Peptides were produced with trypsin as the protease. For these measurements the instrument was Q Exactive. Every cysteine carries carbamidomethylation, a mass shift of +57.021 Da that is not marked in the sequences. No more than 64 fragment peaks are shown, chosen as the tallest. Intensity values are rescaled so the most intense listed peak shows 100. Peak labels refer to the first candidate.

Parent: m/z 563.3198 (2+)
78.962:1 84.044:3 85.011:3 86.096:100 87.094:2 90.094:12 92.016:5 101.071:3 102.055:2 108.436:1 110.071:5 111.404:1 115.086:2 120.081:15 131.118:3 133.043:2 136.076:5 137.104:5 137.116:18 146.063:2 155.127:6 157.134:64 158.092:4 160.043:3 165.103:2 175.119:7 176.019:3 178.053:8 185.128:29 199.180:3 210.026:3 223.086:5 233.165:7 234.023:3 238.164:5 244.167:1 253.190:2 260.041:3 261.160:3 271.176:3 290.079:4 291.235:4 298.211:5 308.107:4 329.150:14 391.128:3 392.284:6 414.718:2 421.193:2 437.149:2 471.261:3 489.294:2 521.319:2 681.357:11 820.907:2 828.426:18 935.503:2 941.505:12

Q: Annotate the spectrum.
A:
155.127	y1 +K[Label:13C(6)15N(2)]
291.235	y2 +K[Label:13C(6)15N(2)]
392.284	y3 +T
521.319	y4 +E
681.357	y5 +C
828.426	y6 +F
414.718	y6(2+)
941.505	y7 +I
471.261	y7(2+)
185.128	b2 +AI
298.211	b3 +I
137.116	y1-18
157.134	a2
233.165	internal-IF-28
238.164	internal-TK[Label:13C(6)15N(2)]
261.160	internal-IF
290.079	internal-CE
308.107	internal-FC
391.128	internal-CET
421.193	internal-IFC
437.149	internal-FCE
84.044	E-18 immonium
86.096	L/I immonium
102.055	E immonium
120.081	F immonium
133.043	C(cam) immonium

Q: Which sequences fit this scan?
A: AIIFCETK[Label:13C(6)15N(2)]K[Label:13C(6)15N(2)] - 0.99

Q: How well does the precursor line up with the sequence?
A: Calculated m/z 563.3190 implies an error of +1.4 ppm.